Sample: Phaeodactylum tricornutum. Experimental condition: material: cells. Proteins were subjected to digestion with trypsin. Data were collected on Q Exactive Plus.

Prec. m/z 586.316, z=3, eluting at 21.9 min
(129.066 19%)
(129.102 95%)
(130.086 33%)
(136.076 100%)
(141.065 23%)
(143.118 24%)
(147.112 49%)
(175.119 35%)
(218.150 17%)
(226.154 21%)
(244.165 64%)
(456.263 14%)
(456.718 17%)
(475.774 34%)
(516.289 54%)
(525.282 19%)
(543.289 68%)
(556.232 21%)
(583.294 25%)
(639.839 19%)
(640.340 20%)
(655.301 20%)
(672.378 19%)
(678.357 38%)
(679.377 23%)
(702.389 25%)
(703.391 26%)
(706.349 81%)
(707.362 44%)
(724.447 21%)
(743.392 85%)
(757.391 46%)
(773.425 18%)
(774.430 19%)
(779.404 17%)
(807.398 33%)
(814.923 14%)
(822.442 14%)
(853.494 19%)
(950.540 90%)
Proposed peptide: [Carbamidomethyl]-RLESYTPENRPLPK
Assignment confidence: weak, 60%
Other candidates: RLE[Carbamidomethyl]SYTPENRPLPK, very weak, 10%
The site of the modification is ambiguous.
Precursor neutral mass: 1755.926 Da
Peak labels under the best match: y1 (147.112), y2 (244.165), y6 (724.447), y7 (853.494), y8 (950.540), y8^2 (475.774), b4 (543.289), b5 (706.349), b6 (807.398), b12^2 (757.391), y1-H2O (129.102), y1-NH3 (130.086), y2-H2O (226.154), b4-H2O (525.282), a5 (678.357), a6 (779.404), immonium Y (136.076)